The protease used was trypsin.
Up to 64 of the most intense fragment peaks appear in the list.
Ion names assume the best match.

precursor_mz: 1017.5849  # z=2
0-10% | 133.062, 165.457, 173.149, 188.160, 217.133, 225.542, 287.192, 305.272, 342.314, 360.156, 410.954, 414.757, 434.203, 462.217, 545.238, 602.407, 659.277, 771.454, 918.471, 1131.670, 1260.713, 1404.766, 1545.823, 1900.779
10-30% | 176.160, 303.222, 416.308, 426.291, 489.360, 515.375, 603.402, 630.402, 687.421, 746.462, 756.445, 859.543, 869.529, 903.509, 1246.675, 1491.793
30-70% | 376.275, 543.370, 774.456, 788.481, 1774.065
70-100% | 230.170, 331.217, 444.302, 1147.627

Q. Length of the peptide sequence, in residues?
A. Its length is 15 residues.

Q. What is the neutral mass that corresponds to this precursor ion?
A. 2033.155 Da, the result of (m/z minus 1.00728) times 2.

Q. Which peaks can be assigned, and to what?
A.
444.30: b2
230.17: tag ion
1147.63: y8
331.22: b1
788.48: y5
774.46: b6
543.37: b3
376.28: y1
603.40: y3
746.46: a6
630.40: b4
687.42: b5
303.22: a1
1246.68: b10
489.36: y2
416.31: a2
869.53: b7-H2O
903.51: y6
515.38: a3
426.29: b2-H2O
1491.79: y12
756.45: b6-H2O
360.16: internal-PFD
771.45: y5-NH3
1404.77: y11
1260.71: y9
659.28: internal-PFDGQN
602.41: a4
545.24: internal-PFDGQ

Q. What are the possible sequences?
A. (tmt)-TLVSGSLPFDGQNLK(tmt)
Match confidence: 0.99
Next best: none

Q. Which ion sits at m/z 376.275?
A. m/z 376.275 = y1; the last residue (K), charge 1+.

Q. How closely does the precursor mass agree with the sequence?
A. Calc. m/z 1017.5854, error -0.5 ppm.

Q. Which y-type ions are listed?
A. y1, y2, y3, y5, y6, y8, y9, y11 and y12.

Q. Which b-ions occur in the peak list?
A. b1, b2, b3, b4, b5, b6 and b10.